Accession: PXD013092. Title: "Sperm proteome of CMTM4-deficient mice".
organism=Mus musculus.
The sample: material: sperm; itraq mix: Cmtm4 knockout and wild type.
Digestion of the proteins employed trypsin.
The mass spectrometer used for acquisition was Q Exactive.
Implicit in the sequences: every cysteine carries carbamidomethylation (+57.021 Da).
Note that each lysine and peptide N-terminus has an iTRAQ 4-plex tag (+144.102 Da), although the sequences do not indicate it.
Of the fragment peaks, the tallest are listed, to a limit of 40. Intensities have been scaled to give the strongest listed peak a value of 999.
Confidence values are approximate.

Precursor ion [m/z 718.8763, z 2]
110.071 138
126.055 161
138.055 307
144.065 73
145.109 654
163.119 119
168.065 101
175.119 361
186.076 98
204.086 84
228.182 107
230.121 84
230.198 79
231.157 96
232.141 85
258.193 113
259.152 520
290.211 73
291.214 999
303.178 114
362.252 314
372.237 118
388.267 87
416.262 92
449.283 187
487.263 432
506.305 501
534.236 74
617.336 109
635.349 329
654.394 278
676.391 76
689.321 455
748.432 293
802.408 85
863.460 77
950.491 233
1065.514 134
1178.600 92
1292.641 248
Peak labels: tag ion 145.11 | a_1 231.16 | b_1 259.15 | y_1 291.21 | y_2 362.25 | b_2 372.24 | y_3 449.28 | b_3 487.26 | y_4 506.31 | y_5-H2O 617.34 | y_5 635.35 | b_5 689.32 | y_6 748.43 | b_6 802.41 | y_7 863.46 | y_8 950.49 | y_9 1065.51 | y_10 1178.60
Peptide call: NLDSDIEGSAK (confident)
Modifications: only the fixed ones
Intensity explained: 66%
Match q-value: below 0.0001
Measured neutral mass: 1435.738 Da
Residues whose order the peaks leave open: none